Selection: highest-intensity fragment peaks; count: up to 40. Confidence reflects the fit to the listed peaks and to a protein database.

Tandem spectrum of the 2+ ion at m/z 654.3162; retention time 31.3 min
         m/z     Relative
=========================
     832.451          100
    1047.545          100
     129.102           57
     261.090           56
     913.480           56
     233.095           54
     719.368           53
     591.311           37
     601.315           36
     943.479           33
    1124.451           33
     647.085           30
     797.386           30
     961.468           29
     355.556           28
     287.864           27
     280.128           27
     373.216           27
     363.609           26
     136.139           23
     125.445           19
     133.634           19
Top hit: MESQLQNDSKK
Probability: 0.90
Mass error: -0.7 ppm
Intensity explained: 54%
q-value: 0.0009
From protein: Structural maintenance of chromosomes protein 4 (SMC4, Q9NTJ3)
Identified fragments: 129.102: y1-18; 233.095: a2; 261.090: b2; 591.311: y5; 719.368: y6; 832.451: y7; 943.479: y8-17; 1047.545: y9

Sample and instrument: The biological source of the sample is Homo sapiens. The study asks how the antiviral protein viperin affects cholesterol biosynthesis and which proteins it binds. FLAG-tagged viperin or empty vector was expressed in HEK293T cells, and anti-FLAG immunoprecipitates were analysed by label-free proteomics in triplicate to define the viperin interactome. Conditions of this sample: strain: HEK293T; material: cells; genotype: 3x-FLAG empty vector; treatment: anti-FLAG pull-down; extract: anti-FLAG immunoprecipitation. The protease here was trypsin. The fragmentation method was HCD, and the measurements were made on Orbitrap Fusion.